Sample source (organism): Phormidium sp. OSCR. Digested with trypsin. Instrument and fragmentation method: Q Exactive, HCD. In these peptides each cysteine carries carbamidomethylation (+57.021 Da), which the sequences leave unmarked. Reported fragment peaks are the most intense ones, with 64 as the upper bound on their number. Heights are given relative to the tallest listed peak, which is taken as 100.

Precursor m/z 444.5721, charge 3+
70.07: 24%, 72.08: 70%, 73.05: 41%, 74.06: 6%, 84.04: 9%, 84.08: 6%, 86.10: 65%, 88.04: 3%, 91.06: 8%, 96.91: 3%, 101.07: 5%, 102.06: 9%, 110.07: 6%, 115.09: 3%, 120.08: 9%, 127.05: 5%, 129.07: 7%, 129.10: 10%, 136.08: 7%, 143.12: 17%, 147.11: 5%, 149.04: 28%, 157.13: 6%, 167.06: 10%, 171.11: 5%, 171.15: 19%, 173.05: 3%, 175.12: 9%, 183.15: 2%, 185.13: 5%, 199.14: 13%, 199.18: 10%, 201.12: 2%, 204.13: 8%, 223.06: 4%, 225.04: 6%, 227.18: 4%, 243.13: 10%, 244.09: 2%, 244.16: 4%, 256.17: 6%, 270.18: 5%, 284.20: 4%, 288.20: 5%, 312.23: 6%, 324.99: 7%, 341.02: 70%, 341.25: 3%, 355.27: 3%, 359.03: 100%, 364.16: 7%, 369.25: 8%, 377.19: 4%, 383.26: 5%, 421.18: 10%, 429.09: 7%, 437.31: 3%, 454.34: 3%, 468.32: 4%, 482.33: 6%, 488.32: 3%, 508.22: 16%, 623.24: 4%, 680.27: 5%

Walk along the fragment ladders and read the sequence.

The precursor m/z of 444.5721 at charge 3+ translates to a neutral mass of 1330.694 Da.

y series (read from the C-terminus; start 19.018, water plus a proton):
y1 147.11: +128.09 = K
y2 204.13: +57.02 = G
y3 364.16: +160.03 = C(+57.02)
y4 421.18: +57.02 = G
y5 508.22: +87.04 = S
y6 623.24: +115.02 = D
y7 680.27: +57.03 = G
From the last y ion up to MH+: 651.43 = a gap (residues unknown)

Starting from a proton (1.007), the b series reads from the N-terminus:
b2 199.14: +198.13 = maybe V + V
b3 312.23: +113.09 = L/I
b5 482.33: +170.10 = a gap that may be A + V, or G + L/I (this step gives no order)

b 482.33 plus y 680.27 differs from the neutral mass plus two protons by 170.11 = a gap that may be A + V, or G + L/I (this step gives no order)

Sequence with mass gaps: {198.13}L{170.10}{170.11}GDSGCGK. L = Leu or Ile.

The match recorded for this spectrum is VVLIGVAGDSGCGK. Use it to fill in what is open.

VV weighs 198.137, for the gap of 198.13.
IG weighs 170.106, for the gap of 170.10.
VA weighs 170.106, for the gap of 170.11.
The peptide's calculated mass is 1330.691 Da.

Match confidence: secure
Annotated peaks: 147.11 (y1) | 74.06 (y1²⁺) | 204.13 (y2) | 364.16 (y3) | 421.18 (y4) | 508.22 (y5) | 623.24 (y6) | 680.27 (y7) | 199.14 (b2) | 312.23 (b3) | 482.33 (b5) | 129.10 (y1-H2O) | 171.15 (a2) | 454.34 (a5) | 244.09 (AGD internal) | 270.18 (IGV internal) | 284.20 (LIG internal) | 383.26 (VLIG internal) | 72.08 (imm. V) | 84.08 (imm. K-NH3) | 86.10 (imm. L/I) | 88.04 (imm. D)